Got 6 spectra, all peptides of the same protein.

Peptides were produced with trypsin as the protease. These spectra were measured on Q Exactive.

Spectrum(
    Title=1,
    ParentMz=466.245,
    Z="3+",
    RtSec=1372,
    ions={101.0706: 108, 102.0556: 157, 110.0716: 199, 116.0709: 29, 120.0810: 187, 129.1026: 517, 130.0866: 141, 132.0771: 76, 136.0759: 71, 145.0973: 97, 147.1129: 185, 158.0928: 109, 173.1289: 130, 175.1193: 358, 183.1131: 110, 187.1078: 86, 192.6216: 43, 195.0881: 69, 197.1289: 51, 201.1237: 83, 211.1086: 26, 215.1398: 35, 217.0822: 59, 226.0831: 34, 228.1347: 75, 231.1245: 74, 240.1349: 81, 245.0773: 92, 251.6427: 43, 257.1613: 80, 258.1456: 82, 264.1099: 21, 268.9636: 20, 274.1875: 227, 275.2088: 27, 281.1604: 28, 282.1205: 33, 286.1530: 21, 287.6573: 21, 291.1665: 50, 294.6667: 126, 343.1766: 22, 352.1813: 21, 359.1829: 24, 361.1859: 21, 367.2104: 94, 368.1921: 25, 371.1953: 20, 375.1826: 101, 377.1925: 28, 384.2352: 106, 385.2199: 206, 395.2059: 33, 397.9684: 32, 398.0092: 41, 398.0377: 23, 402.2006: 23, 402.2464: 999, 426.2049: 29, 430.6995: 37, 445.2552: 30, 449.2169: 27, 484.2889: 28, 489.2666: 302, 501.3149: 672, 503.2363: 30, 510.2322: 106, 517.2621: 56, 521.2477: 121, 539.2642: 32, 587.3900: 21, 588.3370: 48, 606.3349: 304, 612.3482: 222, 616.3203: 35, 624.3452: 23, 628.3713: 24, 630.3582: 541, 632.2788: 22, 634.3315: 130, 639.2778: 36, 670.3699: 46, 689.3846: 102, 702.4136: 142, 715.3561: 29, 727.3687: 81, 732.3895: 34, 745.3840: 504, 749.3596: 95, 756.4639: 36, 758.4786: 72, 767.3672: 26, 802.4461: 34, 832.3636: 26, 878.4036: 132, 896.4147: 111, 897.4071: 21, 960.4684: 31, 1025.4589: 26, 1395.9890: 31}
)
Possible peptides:
1. EKHGSLDEVQVR (very strong, 99%)
Assigned peaks: 101.0706 (immonium Q), 102.0556 (a1), 110.0716 (immonium H), 158.0928 (y1-NH3), 173.1289 (internal SL-CO), 175.1193 (y1), 183.1131 (internal SL-H2O), 195.0881 (internal HG), 201.1237 (internal SL), 217.0822 (internal DE-CO), 228.1347 (internal VQ), 240.1349 (b2-H2O), 245.0773 (internal DE), 257.1613 (y2-NH3), 258.1456 (b2), 264.1099 (internal HGS-H2O), 274.1875 (y2), 282.1205 (internal HGS), 367.2104 (a3), 375.1826 (b7-H2O^2), 377.1925 (b3-H2O), 384.2352 (y3-H2O), 385.2199 (y3-NH3), 395.2059 (b3), 402.2464 (y3), 484.2889 (y4-NH3), 501.3149 (y4), 521.2477 (b5-H2O), 612.3482 (y5-H2O), 630.3582 (y5), 727.3687 (y6-H2O), 745.3840 (y6), 749.3596 (b7-H2O), 767.3672 (b7), 878.4036 (b8-H2O), 896.4147 (b8)

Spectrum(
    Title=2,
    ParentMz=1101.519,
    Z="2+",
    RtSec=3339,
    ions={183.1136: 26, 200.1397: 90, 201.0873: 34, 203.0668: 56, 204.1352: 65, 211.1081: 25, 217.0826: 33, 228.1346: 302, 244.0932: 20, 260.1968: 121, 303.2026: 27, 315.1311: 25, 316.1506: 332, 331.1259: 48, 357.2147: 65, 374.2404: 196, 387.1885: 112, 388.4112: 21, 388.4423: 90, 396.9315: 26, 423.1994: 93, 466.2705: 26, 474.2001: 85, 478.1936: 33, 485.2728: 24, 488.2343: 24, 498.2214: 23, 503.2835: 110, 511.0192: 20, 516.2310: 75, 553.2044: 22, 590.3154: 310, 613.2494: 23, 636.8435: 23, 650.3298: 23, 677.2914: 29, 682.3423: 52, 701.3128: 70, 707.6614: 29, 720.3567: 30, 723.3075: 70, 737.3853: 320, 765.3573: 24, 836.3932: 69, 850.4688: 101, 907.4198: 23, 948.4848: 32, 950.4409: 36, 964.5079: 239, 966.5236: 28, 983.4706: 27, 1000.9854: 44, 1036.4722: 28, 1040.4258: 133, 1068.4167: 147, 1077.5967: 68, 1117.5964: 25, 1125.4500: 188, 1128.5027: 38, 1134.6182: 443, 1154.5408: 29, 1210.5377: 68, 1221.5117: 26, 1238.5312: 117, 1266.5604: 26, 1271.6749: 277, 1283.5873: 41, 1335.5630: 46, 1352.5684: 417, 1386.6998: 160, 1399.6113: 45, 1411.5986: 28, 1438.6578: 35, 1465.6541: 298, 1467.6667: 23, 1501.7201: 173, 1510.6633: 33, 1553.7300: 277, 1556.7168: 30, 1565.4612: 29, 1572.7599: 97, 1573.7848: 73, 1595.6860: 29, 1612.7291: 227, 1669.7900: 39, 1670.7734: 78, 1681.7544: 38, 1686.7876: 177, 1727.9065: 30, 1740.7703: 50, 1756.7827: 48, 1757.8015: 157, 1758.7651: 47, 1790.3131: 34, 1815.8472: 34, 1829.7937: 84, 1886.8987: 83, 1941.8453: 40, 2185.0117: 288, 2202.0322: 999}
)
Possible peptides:
1. SDLAENADDHGINIFSENLK (very strong, 99%)
Assigned peaks: 200.1397 (internal IN-CO), 201.0873 (internal AE), 203.0668 (b2), 217.0826 (internal SE), 228.1346 (internal IN), 244.0932 (internal EN), 260.1968 (y2), 315.1311 (internal AEN), 316.1506 (b3), 331.1259 (internal SEN), 357.2147 (y3-NH3), 374.2404 (y3), 387.1885 (b4), 423.1994 (internal DHGI), 478.1936 (internal FSEN), 485.2728 (y4-H2O), 488.2343 (a5), 498.2214 (b5-H2O), 503.2835 (y4), 516.2310 (b5), 590.3154 (y5), 613.2494 (b6-NH3), 701.3128 (b7), 720.3567 (y6-NH3), 737.3853 (y6), 850.4688 (y7), 964.5079 (y8), 1040.4258 (a10), 1068.4167 (b10), 1077.5967 (y9), 1117.5964 (y10-NH3), 1125.4500 (b11), 1134.6182 (y10), 1210.5377 (a12), 1221.5117 (b12-NH3), 1238.5312 (b12), 1271.6749 (y11), 1352.5684 (b13), 1386.6998 (y12), 1465.6541 (b14), 1501.7201 (y13), 1572.7599 (y14), 1595.6860 (b15-NH3), 1612.7291 (b15), 1669.7900 (y15-NH3), 1681.7544 (b16-H2O), 1815.8472 (y16), 1886.8987 (y17), 2202.0322 (parent)

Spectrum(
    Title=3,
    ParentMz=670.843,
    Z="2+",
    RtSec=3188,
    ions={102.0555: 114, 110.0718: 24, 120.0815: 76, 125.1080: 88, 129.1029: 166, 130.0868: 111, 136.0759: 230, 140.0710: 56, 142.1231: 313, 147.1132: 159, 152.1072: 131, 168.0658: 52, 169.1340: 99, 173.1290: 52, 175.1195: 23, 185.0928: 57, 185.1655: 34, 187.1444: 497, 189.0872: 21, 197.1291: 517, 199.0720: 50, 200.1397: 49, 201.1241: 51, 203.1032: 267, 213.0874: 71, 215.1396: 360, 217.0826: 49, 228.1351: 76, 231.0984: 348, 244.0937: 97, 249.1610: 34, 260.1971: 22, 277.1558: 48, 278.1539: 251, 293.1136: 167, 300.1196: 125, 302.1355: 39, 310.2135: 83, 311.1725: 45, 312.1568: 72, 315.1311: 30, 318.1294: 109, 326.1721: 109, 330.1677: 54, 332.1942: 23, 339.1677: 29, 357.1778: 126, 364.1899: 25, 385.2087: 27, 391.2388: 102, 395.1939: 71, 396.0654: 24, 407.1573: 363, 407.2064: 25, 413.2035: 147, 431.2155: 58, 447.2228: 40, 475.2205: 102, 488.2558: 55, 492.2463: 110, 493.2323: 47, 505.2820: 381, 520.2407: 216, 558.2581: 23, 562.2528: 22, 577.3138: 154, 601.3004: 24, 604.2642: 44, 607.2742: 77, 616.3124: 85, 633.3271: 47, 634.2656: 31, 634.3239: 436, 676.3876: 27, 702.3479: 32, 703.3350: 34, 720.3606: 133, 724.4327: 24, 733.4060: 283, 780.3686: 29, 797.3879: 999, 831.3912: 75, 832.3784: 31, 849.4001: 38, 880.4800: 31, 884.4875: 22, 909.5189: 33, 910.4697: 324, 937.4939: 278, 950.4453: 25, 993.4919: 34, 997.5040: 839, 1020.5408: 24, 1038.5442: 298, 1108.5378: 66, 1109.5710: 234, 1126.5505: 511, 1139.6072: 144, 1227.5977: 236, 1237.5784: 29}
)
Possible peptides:
1. LTESLYENIMK (very strong, 99%)
Assigned peaks: 102.0555 (immonium E), 129.1029 (y1-H2O), 130.0868 (y1-NH3), 136.0759 (immonium Y), 147.1132 (y1), 173.1290 (internal SL-CO), 187.1444 (a2), 189.0872 (internal ES-CO), 197.1291 (b2-H2O), 199.0720 (internal ES-H2O), 200.1397 (internal NI-CO), 201.1241 (internal SL), 203.1032 (internal TE-CO), 213.0874 (internal TE-H2O), 215.1396 (b2), 217.0826 (internal ES), 228.1351 (internal NI), 231.0984 (internal TE), 244.0937 (internal EN), 249.1610 (internal LY-CO), 277.1558 (internal LY), 278.1539 (y2), 293.1136 (internal YE), 300.1196 (internal TES-H2O), 312.1568 (internal ESL-H2O), 318.1294 (internal TES), 326.1721 (b3-H2O), 330.1677 (internal ESL), 339.1677 (internal ENI-H2O), 357.1778 (internal ENI), 364.1899 (internal SLY), 391.2388 (y3), 407.1573 (internal YEN), 413.2035 (b4-H2O), 431.2155 (b4), 447.2228 (y7-NH3^2), 488.2558 (y4-NH3), 493.2323 (internal ESLY), 505.2820 (y4), 520.2407 (internal LYEN), 616.3124 (y5-H2O), 634.3239 (y5), 780.3686 (y6-NH3), 797.3879 (y6), 910.4697 (y7), 950.4453 (b8), 997.5040 (y8), 1108.5378 (y9-H2O), 1126.5505 (y9), 1227.5977 (y10)

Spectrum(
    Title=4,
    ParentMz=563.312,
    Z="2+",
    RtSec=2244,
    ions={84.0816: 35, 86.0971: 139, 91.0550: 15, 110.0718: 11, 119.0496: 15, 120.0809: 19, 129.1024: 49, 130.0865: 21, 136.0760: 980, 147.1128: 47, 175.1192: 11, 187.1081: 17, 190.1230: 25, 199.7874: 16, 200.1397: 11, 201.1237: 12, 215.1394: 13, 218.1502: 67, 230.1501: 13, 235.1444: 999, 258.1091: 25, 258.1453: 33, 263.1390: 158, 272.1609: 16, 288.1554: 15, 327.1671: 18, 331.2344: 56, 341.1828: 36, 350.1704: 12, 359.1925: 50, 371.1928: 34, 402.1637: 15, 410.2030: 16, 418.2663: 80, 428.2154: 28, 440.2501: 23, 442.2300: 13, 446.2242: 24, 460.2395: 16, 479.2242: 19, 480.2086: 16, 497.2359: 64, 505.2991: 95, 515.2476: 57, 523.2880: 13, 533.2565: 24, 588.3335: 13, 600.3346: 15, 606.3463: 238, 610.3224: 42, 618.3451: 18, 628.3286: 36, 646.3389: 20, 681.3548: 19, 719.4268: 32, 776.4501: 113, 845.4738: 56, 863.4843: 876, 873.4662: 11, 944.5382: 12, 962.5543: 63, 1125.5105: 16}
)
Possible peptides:
1. YVSGITSSLAK (very strong, 99%)
Assigned peaks: 84.0816 (immonium K-NH3), 86.0971 (immonium L/I), 129.1024 (y1-H2O), 130.0865 (y1-NH3), 136.0760 (immonium Y), 147.1128 (y1), 187.1081 (internal VS), 200.1397 (y2-H2O), 201.1237 (y2-NH3), 215.1394 (internal IT), 218.1502 (y2), 235.1444 (a2), 258.1453 (internal SGI), 263.1390 (b2), 272.1609 (internal GIT), 288.1554 (internal SSL), 331.2344 (y3), 350.1704 (b3), 359.1925 (internal SGIT), 418.2663 (y4), 505.2991 (y5), 588.3335 (y6-H2O), 606.3463 (y6), 719.4268 (y7), 776.4501 (y8), 845.4738 (y9-H2O), 863.4843 (y9), 944.5382 (y10-H2O), 962.5543 (y10)

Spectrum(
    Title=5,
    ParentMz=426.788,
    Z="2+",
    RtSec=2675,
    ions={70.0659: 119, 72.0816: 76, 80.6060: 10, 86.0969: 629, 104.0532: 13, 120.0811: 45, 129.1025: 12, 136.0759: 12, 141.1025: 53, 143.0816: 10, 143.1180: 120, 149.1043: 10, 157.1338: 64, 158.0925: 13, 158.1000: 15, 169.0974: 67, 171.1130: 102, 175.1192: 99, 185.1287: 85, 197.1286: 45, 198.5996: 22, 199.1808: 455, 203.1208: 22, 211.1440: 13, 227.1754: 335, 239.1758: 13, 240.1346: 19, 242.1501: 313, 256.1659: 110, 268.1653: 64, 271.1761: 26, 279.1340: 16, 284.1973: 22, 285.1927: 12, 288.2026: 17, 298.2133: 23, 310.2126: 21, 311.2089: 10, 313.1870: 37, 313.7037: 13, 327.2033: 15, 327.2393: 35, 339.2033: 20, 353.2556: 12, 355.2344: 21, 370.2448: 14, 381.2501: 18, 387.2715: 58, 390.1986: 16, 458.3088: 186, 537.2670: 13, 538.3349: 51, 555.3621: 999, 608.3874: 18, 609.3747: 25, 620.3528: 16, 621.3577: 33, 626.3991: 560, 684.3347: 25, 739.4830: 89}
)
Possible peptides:
1. LLAPAVLR (very strong, 99%)
Assigned peaks: 70.0659 (immonium P), 72.0816 (immonium V), 86.0969 (immonium L/I), 141.1025 (internal AP-CO), 143.1180 (internal AV-CO), 157.1338 (internal LA-CO), 158.0925 (y1-NH3), 169.0974 (internal AP), 171.1130 (internal AV), 175.1192 (y1), 185.1287 (internal LA), 199.1808 (a2), 227.1754 (b2), 240.1346 (internal APA), 268.1653 (internal PAV), 271.1761 (y2-NH3), 284.1973 (internal AVL), 288.2026 (y2), 298.2133 (b3), 313.7037 (y6^2), 339.2033 (internal APAV), 370.2448 (y7^2), 381.2501 (internal PAVL), 387.2715 (y3), 458.3088 (y4), 538.3349 (y5-NH3), 555.3621 (y5), 609.3747 (y6-NH3), 626.3991 (y6), 739.4830 (y7)

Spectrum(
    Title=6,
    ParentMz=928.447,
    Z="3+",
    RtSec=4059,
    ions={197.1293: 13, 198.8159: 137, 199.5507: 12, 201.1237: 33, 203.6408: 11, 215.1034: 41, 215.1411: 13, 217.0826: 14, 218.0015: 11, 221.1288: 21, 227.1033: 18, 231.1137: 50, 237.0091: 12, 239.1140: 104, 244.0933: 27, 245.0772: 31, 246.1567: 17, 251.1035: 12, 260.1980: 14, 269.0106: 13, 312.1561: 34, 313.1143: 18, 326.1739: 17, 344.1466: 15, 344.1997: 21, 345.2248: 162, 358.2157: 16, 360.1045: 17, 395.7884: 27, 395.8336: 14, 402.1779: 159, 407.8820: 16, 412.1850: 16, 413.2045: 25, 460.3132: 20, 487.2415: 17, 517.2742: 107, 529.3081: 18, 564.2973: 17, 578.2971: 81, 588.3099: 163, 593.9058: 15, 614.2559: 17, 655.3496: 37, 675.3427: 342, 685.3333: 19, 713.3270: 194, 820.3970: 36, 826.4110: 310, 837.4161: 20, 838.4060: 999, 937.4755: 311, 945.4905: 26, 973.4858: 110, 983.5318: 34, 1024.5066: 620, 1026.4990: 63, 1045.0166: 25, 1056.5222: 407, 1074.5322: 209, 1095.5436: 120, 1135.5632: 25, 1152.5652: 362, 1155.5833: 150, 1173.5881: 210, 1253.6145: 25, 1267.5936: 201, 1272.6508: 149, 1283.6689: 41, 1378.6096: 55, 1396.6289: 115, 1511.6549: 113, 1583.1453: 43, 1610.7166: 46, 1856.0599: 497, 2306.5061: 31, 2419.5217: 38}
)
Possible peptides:
1. THYPDVLFTVVDEDGASVYSAGDVAR (very strong, 99%)
Assigned peaks: 201.1237 (internal TV), 215.1034 (internal DV), 217.0826 (internal DE-CO), 239.1140 (b2), 244.0933 (internal DGA), 245.0772 (internal DE), 246.1567 (y2), 251.1035 (internal YS), 312.1561 (internal PDV), 344.1466 (internal VDE), 345.2248 (y3), 360.1045 (internal DED), 402.1779 (b3), 487.2415 (b8^2), 517.2742 (y5), 578.2971 (b10-H2O^2), 588.3099 (y6), 614.2559 (b5), 675.3427 (y7), 685.3333 (a6), 713.3270 (b6), 820.3970 (y8-H2O), 826.4110 (b7), 838.4060 (y8), 937.4755 (y9), 973.4858 (b8), 1024.5066 (y10), 1056.5222 (b9-H2O), 1074.5322 (b9), 1095.5436 (y11), 1152.5652 (y12), 1155.5833 (b10-H2O), 1173.5881 (b10), 1267.5936 (y13), 1396.6289 (y14), 1511.6549 (y15), 1610.7166 (y16)

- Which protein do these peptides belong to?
  RNA-binding transcriptional accessory protein (FUT82_00330, A0A0B7GXM5, Treponema phagedenis).

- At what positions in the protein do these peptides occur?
  EKHGSLDEVQVR (55-66), LTESLYENIMK (95-105), LLAPAVLR (290-297), SDLAENADDHGINIFSENLK (301-320), THYPDVLFTVVDEDGASVYSAGDVAR (406-431), YVSGITSSLAK (509-519).

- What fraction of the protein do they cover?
  They account for 88 of the protein's 800 residues (11%).